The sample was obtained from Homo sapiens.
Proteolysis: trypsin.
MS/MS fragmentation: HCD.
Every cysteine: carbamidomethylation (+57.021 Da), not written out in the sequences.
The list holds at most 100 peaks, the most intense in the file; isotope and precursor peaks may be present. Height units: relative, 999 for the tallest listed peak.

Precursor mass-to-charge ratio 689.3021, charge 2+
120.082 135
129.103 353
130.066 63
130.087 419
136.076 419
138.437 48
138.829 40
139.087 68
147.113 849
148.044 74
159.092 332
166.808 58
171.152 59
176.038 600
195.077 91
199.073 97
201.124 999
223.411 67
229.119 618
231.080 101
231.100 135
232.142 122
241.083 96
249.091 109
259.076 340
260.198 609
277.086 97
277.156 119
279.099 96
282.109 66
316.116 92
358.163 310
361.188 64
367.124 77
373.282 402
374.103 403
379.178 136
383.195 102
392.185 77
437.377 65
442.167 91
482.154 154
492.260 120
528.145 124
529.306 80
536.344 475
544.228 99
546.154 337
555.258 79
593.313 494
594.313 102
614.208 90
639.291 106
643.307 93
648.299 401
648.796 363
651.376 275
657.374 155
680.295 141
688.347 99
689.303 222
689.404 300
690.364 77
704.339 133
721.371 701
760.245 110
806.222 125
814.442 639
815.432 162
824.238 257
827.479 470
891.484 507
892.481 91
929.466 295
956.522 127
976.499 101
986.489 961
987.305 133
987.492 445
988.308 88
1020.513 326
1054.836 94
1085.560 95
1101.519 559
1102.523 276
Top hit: (ac)-M(ox)SDGDYDYLIK (99%)
Modified residues: acetylation on the N-terminus and oxidation on M1 | Precursor error: +6.6 ppm | Matched intensity: 47% | Cleavages seen: 9 of 10 | Taxon: Homo sapiens | Precursor neutral mass: 1376.590 Da
Fragment ions: 986.489 (y8); 147.113 (y1); 814.442 (y6); 260.198 (y2); 1101.519 (y9); 536.344 (y4); 987.492 (y8 isotope); 136.076 (immonium Y); 130.087 (y1-NH3); 374.103 (b3-H2O); 373.282 (y3); 129.103 (y1-H2O); 259.076 (b2-H2O); 546.154 (b5-H2O); 929.466 (y7); 1102.523 (y9 isotope); 651.376 (y5); 824.238 (b7-H2O); 689.303 (precursor²⁺); 680.295 (precursor-H2O²⁺); 987.305 (b8-H2O); 277.156 (internal YL); 249.091 (a2); 277.086 (b2); 279.099 (internal DY); 988.308 (b8-H2O isotope); 392.185 (internal DYL)